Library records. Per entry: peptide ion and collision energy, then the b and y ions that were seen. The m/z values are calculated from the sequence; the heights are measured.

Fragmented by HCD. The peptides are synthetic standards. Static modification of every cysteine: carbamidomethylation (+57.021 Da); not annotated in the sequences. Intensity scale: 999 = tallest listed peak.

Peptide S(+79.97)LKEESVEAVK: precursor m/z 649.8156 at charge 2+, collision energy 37
1. 147.1128/999 y1
2. 246.1812/290 y2
3. 317.2183/370 y3
4. 427.1888/130 b7(2+)
5. 446.2609/210 y4
6. 509.7744/280 y9(2+)
7. 632.3614/290 y6
8. 761.4039/420 y7
9. 890.4465/909 y8
10. 1018.5415/170 y9

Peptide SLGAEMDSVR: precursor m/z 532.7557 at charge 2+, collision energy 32
1. 175.1190/40 y1
2. 201.1234/180 b2
3. 258.1448/140 b3
4. 329.1819/20 b4
5. 361.2194/100 y3
6. 476.2463/80 y4
7. 607.2868/180 y5
8. 736.3294/220 y6
9. 807.3665/110 y7
10. 864.3880/999 y8

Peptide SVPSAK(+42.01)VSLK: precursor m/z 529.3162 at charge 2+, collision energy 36
1. 147.1128/160 y1
2. 187.1077/120 b2
3. 260.1969/50 y2
4. 306.6712/20 b6(2+)
5. 347.2289/160 y3
6. 436.2660/999 y8(2+)
7. 446.2973/140 y4
8. 612.3351/90 b6
9. 616.4028/120 y5
10. 687.4399/340 y6
11. 774.4720/819 y7
12. 871.5247/400 y8

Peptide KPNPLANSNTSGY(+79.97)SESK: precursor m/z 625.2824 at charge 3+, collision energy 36
1. 147.1128/200 y1
2. 226.1550/170 b2
3. 234.1448/470 y2
4. 275.6710/60 b5(2+)
5. 340.1979/270 b3
6. 363.1874/90 y3
7. 375.6389/20 y6(2+)
8. 411.7271/20 b8(2+)
9. 419.1549/70 y7(2+)
10. 437.2507/130 b4
11. 450.2195/360 y4
12. 519.2723/80 b10(2+)
13. 550.3348/310 b5
14. 621.3719/559 b6
15. 693.2491/240 y5
16. 735.4148/390 b7
17. 750.2706/999 y6
18. 822.4468/260 b8
19. 837.3026/979 y7
20. 936.4897/250 b9
21. 938.3503/300 y8
22. 1052.3932/30 y9

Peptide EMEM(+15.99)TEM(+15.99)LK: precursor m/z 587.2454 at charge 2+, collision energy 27
1. 147.1128/310 y1
2. 260.1969/200 y2
3. 261.0904/140 b2
4. 390.1329/30 b3
5. 392.6826/160 y6(2+)
6. 407.2323/280 y3
7. 457.2039/280 y7(2+)
8. 522.7241/180 y8(2+)
9. 536.2748/430 y4
10. 637.3225/999 y5
11. 784.3579/569 y6
12. 913.4005/649 y7
13. 1044.4410/20 y8